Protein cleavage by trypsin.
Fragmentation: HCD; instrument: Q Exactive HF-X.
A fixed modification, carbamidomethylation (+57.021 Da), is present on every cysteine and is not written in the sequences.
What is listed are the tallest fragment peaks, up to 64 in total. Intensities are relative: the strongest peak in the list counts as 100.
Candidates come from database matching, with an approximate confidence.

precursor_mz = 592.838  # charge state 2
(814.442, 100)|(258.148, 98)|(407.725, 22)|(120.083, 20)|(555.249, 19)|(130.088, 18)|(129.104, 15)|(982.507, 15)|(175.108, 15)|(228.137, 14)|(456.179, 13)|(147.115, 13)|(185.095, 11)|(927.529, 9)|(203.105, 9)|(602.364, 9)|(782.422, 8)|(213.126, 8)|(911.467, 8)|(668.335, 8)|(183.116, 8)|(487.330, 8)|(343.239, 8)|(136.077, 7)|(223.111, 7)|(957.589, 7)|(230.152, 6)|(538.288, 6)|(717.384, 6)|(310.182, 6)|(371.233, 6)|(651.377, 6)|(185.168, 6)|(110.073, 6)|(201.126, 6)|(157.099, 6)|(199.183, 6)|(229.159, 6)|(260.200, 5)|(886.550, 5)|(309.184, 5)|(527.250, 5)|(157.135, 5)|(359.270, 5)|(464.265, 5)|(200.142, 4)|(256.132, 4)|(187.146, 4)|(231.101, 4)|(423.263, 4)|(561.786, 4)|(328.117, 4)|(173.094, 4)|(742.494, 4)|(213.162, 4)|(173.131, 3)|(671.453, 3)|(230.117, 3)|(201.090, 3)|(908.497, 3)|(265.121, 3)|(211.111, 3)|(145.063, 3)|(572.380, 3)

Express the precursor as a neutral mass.
Multiplying (m/z − 1.00728) by 2 gives a neutral mass of 1183.661 Da.

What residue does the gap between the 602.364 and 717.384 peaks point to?
A difference of 115.020 is observed; it matches aspartate (D), residue mass 115.027.

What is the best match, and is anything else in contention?
SGLLPDN(deam)GAVIK
Chance of being right: 99%

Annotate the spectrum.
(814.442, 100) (y8)|(258.148, 98) (b3)|(407.725, 22) (y8^2)|(120.083, 20) (n/a)|(555.249, 19) (internal-PDN(deam)GAV)|(130.088, 18) (y1-NH3)|(129.104, 15) (y1-H2O)|(982.507, 15) (n/a)|(175.108, 15) (n/a)|(228.137, 14) (internal-GAV)|(456.179, 13) (internal-PDN(deam)GA)|(147.115, 13) (y1)|(185.095, 11) (n/a)|(927.529, 9) (y9)|(203.105, 9) (n/a)|(602.364, 9) (y6)|(782.422, 8) (n/a)|(213.126, 8) (n/a)|(911.467, 8) (n/a)|(668.335, 8) (n/a)|(183.116, 8) (n/a)|(487.330, 8) (y5)|(343.239, 8) (a4)|(136.077, 7) (n/a)|(223.111, 7) (n/a)|(957.589, 7) (n/a)|(230.152, 6) (a3)|(538.288, 6) (n/a)|(717.384, 6) (y7)|(310.182, 6) (n/a)|(371.233, 6) (b4)|(651.377, 6) (n/a)|(185.168, 6) (internal-VI-CO)|(110.073, 6) (n/a)|(201.126, 6) (n/a)|(157.099, 6) (n/a)|(199.183, 6) (n/a)|(229.159, 6) (n/a)|(260.200, 5) (y2)|(886.550, 5) (n/a)|(309.184, 5) (n/a)|(527.250, 5) (n/a)|(157.135, 5) (n/a)|(359.270, 5) (y3)|(464.265, 5) (y9^2)|(200.142, 4) (n/a)|(256.132, 4) (n/a)|(187.146, 4) (n/a)|(231.101, 4) (n/a)|(423.263, 4) (n/a)|(561.786, 4) (n/a)|(328.117, 4) (internal-PDN(deam))|(173.094, 4) (n/a)|(742.494, 4) (n/a)|(213.162, 4) (internal-VI)|(173.131, 3) (n/a)|(671.453, 3) (n/a)|(230.117, 3) (n/a)|(201.090, 3) (n/a)|(908.497, 3) (n/a)|(265.121, 3) (n/a)|(211.111, 3) (n/a)|(145.063, 3) (b2)|(572.380, 3) (n/a)

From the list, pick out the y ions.
y1, y2, y3, y5, y6, y7, y8 and y9.

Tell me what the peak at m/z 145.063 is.
The peak at m/z 145.063 is the ion b2, which here means the first 2 residues (SG), charge 1+.

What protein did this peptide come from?
Phosphoglucomutase (CNY62_01030, A0A1D2L4F6, Brochothrix thermosphacta), residues 346 to 357; number of other genes with the same peptide: 1.

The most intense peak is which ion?
m/z 814.442 is due to y8, that is, the last 8 residues (PDNGAVIK), charge 1+.